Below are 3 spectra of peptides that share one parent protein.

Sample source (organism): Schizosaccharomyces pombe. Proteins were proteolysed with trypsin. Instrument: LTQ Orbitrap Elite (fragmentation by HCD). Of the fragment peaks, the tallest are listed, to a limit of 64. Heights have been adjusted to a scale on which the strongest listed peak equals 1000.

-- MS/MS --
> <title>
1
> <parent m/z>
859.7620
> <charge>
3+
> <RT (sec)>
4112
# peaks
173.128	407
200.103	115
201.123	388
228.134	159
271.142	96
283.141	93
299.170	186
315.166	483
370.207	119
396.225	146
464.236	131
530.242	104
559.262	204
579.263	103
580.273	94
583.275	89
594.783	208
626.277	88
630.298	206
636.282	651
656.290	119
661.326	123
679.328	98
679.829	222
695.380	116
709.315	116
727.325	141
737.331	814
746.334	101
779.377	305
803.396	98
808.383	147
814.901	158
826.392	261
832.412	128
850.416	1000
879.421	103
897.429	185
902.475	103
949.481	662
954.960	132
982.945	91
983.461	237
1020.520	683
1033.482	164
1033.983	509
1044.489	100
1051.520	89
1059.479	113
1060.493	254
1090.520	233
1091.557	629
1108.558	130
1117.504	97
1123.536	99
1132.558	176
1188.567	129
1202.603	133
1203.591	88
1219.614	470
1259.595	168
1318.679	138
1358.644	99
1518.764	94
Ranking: {"SINPDEAVAYGAAVQAAVLTGDTSEK": 0.99}
Assigned peaks: 464.236 -> y_4, 579.263 -> y_5, 636.282 -> y_6, 737.331 -> y_7, 850.416 -> y_8, 949.481 -> y_9, 1020.520 -> y_10, 1091.557 -> y_11, 1219.614 -> y_12, 1318.679 -> y_13, 201.123 -> b_2, 315.166 -> b_3, 656.290 -> b_6, 727.325 -> b_7, 826.392 -> b_8, 897.429 -> b_9, 1060.493 -> b_10, 1117.504 -> b_11, 1259.595 -> b_13, 1358.644 -> b_14, 832.412 -> y_8-H2O, 1123.536 -> y_23-NH3++, 709.315 -> b_7-H2O, 808.383 -> b_8-H2O, 879.421 -> b_9-H2O, 173.128 -> a_2, 200.103 -> internal QA, 228.134 -> internal IN, 271.142 -> internal QAA, 299.170 -> internal AVQ, 370.207 -> internal AAVQ, 583.275 -> internal PDEAVA
Apparently also in the isolation window: GPQLITGFSAEEGVHYQNETIQR (3+), giving 283.141 -> b_3, 396.225 -> b_4, 1051.520 -> y_8, 1188.567 -> y_9

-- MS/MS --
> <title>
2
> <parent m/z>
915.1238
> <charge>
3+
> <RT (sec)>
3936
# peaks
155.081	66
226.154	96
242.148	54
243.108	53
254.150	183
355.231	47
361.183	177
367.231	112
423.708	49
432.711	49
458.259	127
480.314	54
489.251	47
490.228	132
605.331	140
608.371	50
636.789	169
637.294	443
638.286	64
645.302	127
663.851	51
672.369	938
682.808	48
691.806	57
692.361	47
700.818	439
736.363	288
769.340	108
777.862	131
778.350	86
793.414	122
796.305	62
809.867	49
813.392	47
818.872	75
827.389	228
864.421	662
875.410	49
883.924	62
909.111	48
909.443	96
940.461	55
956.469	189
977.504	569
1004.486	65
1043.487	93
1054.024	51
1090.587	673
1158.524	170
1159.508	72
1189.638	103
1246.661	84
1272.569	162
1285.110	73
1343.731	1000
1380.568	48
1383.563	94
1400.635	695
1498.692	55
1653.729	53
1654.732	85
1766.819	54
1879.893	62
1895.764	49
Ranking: {"KSEIFSTYSDNQPGVLIQVFEGER": 0.99}
Assigned peaks: 361.183 -> y_3, 490.228 -> y_4, 637.294 -> y_5, 736.363 -> y_6, 864.421 -> y_7, 432.711 -> y_7++, 977.504 -> y_8, 489.251 -> y_8++, 1090.587 -> y_9, 1189.638 -> y_10, 1246.661 -> y_11, 1343.731 -> y_12, 672.369 -> y_12++, 458.259 -> b_4, 605.331 -> b_5, 692.361 -> b_6, 793.414 -> b_7, 956.469 -> b_8, 1043.487 -> b_9, 1158.524 -> b_10, 1272.569 -> b_11, 636.789 -> b_11++, 1400.635 -> b_12, 700.818 -> b_12++, 777.862 -> b_14++, 827.389 -> b_15++, 883.924 -> b_16++, 940.461 -> b_17++, 1004.486 -> b_18++, 1054.024 -> b_19++, 1285.110 -> b_23++, 423.708 -> y_7-H2O++, 663.851 -> y_12-NH3++, 691.806 -> b_12-H2O++, 769.340 -> b_14-NH3++, 818.872 -> b_15-NH3++, 875.410 -> b_16-NH3++, 909.111 -> parent-H2O+++, 909.443 -> parent-NH3+++, 155.081 -> internal PG, 242.148 -> internal IQ, 243.108 -> internal NQ, 254.150 -> internal PGV, 355.231 -> internal LIQ, 367.231 -> internal PGVL, 480.314 -> internal PGVLI, 608.371 -> internal PGVLIQ

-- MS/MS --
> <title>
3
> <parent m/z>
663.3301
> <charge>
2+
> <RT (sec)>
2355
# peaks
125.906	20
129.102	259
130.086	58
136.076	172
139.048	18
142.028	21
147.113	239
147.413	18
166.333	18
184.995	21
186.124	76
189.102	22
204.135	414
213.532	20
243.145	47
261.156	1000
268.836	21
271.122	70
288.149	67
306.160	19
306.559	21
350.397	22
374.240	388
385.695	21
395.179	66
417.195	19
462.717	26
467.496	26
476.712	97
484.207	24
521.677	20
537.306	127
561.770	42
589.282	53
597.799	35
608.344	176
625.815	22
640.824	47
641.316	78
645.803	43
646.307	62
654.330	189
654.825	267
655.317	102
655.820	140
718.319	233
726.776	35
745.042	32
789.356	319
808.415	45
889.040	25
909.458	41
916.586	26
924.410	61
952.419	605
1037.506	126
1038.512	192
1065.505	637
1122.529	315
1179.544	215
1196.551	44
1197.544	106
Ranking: {"MRETAEAYLGGK": 0.99}
Assigned peaks: 147.113 -> y_1, 204.135 -> y_2, 261.156 -> y_3, 374.240 -> y_4, 537.306 -> y_5, 608.344 -> y_6, 808.415 -> y_8, 909.458 -> y_9, 1038.512 -> y_10, 597.799 -> y_11++, 288.149 -> b_2, 417.195 -> b_3, 589.282 -> b_5, 718.319 -> b_6, 789.356 -> b_7, 395.179 -> b_7++, 952.419 -> b_8, 476.712 -> b_8++, 1065.505 -> b_9, 1122.529 -> b_10, 561.770 -> b_10++, 1179.544 -> b_11, 129.102 -> y_1-H2O, 130.086 -> y_1-NH3, 186.124 -> y_2-H2O, 243.145 -> y_3-H2O, 271.122 -> b_2-NH3, 1037.506 -> a_9, 654.330 -> parent-H2O++, 654.825 -> parent-NH3++, 136.076 -> imm. Y

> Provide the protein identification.
Probable heat shock protein ssa2 (ssa2, O59855).

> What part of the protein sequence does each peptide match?
MRETAEAYLGGK (125-136), SINPDEAVAYGAAVQAAVLTGDTSEK (360-385), KSEIFSTYSDNQPGVLIQVFEGER (422-445).

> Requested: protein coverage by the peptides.
10% of the protein: 62 of 647 residues.